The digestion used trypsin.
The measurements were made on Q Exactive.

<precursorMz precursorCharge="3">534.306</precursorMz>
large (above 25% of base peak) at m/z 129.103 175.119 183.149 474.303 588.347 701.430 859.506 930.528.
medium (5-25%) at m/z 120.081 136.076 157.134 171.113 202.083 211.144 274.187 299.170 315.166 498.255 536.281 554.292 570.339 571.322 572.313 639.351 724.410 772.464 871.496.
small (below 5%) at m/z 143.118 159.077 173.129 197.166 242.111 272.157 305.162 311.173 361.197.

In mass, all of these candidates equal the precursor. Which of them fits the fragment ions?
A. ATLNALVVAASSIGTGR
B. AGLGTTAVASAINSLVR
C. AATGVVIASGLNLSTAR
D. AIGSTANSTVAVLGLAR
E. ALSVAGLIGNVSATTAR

The answer is B, AGLGTTAVASAINSLVR. Matching the b and y ions to the spectrum gives 1 for A, 10 for B, 1 for C, 1 for D and 2 for E.

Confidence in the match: 0.99
Assignments: y1 at 175.12, y2 at 274.19, y4 at 474.30, y5 at 588.35, y6 at 701.43, y7 at 772.46, y8 at 859.51, y9 at 930.53, b4 at 299.17, b7 at 572.31, y5-18 at 570.34, y5-17 at 571.32, b7-18 at 554.29, b9-18 at 724.41, int. GL-28 at 143.12, int. GT at 159.08, int. GL at 171.11, int. NS at 202.08, int. INS at 315.17